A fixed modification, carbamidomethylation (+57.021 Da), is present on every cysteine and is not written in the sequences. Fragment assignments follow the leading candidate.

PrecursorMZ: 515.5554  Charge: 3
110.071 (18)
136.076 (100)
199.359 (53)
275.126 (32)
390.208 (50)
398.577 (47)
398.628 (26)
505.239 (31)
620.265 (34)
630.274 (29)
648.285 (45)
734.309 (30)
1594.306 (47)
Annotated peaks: y3 at 390.208, y4 at 505.239, y5 at 620.265, y6 at 734.309, b2 at 275.126, b7 at 648.285, b7-H2O at 630.274, Imm-H at 110.071, Imm-Y at 136.076
Ranking:
- HHGTTGGYNDDTNR (confidence 90%)
Formula: C61H89N23O25 | Calculated mass: 1543.6400 Da | Precursor mass error: +2.8 ppm | Backbone bonds with an ion: 6 of 13 | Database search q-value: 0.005 | Order not shown by the fragments: G3-G7, T12-R14

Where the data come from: The protein sample was treated with trypsin for digestion.